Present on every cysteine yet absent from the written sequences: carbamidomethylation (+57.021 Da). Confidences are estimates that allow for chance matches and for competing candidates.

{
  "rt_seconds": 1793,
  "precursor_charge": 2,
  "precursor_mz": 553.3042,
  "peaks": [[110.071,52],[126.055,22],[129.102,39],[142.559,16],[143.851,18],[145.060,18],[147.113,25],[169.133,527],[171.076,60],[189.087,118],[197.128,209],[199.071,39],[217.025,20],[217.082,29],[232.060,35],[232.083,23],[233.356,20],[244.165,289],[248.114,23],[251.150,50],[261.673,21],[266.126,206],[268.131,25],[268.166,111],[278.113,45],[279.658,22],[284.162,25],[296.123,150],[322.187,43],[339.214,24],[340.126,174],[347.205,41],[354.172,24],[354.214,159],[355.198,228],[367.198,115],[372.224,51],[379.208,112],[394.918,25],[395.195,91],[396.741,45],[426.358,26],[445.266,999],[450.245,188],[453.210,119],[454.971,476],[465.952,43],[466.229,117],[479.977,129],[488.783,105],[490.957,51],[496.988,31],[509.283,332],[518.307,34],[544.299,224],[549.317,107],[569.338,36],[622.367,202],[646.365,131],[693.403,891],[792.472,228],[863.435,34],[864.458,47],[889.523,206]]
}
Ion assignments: y1 +K 147.113 | y2 +P 244.165 | y3 +Q 372.224 | y4 +H 509.283 | y5 +I 622.367 | y6 +A 693.403 | y6^2 347.205 | y7 +V 792.472 | y7^2 396.741 | y8 +P 889.523 | y8^2 445.266 | y9^2 +S 488.783 | b2 +ES 217.082 | y1-H2O 129.102 | y3-H2O 354.214 | y3-NH3 355.198 | b2-H2O 199.071 | b3-H2O 296.123 | b4-H2O 395.195 | b5-H2O 466.229 | a2 189.087 | parent-H2O^2 544.299 | int(PV-CO) 169.133 | int(PV) 197.128 | int(IH) 251.150 | int(HQ) 266.126 | int(PVA) 268.166 | int(SPV) 284.162 | int(AIH) 322.187 | int(IHQ) 379.208 | int(AIHQ) 450.245 | int(PVAIH) 518.307 | int(PVAIHQ) 646.365 | immonium H 110.071
Candidate: ESPVAIHQPK (very strong, 99%)
Mods: none; Chemical formula: C49H80N14O15; Mass error: +1.0 ppm; Share of listed intensity explained: 77%; Cleavages seen: 9 of 9; From protein: G protein-activated inward rectifier potassium channel 2 (KCNJ6, P48051); Residues: 22-31

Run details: This sample is of Homo sapiens origin. Ions fragmented via HCD.